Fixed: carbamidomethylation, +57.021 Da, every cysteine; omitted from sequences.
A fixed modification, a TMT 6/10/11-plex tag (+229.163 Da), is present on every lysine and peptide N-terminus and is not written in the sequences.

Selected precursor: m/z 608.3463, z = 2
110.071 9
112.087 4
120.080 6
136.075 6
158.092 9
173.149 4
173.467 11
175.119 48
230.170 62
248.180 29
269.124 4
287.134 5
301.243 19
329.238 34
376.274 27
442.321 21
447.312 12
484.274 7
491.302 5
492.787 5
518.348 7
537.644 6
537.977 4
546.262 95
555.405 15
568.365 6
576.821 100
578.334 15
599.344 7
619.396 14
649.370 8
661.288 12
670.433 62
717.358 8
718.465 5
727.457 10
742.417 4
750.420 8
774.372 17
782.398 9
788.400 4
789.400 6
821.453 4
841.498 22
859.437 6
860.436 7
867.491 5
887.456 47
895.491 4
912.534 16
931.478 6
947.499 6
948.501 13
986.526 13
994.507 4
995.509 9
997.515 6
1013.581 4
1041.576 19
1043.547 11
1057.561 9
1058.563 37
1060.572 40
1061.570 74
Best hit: VLLN(deam)GNAER
P(correct): 99%
Runners-up: none close
Mods: deamidation on N4 | Explained intensity: 47% | Bonds covered: 8 of 8 | Protein match: Annexin (CTHT_0042110, G0SAF7) | Protein positions: 518-526 | Species: Chaetomium thermophilum | Measured neutral mass: 1214.678 Da
Fragment ions:
| m/z | ion |
|---|---|
| 112.087 | immonium R-NH3 |
| 158.092 | y1-NH3 |
| 175.119 | y1 |
| 230.170 | cleaved tag |
| 287.134 | y2-NH3 |
| 301.243 | a1 |
| 329.238 | b1 |
| 442.321 | b2 |
| 546.262 | y5 |
| 555.405 | b3 |
| 599.344 | precursor-H2O 2+ |
| 661.288 | y6 |
| 670.433 | b4 |
| 727.457 | b5 |
| 774.372 | y7 |
| 841.498 | b6 |
| 887.456 | y8 |
| 912.534 | b7 |
| 1013.581 | a8 |
| 1041.576 | b8 |

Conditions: Sample origin: Thermochaetoides thermophila. Recorded for this sample: strain: CGMCC 3.17990; material: mycelium; medium: CCM medium; time: 3 days growth; temperature: 30, 50 and 55 °C mixed in one TMT set; fraction: 13. Proteins were proteolysed with trypsin. Instrument and fragmentation method: Q Exactive Plus, HCD.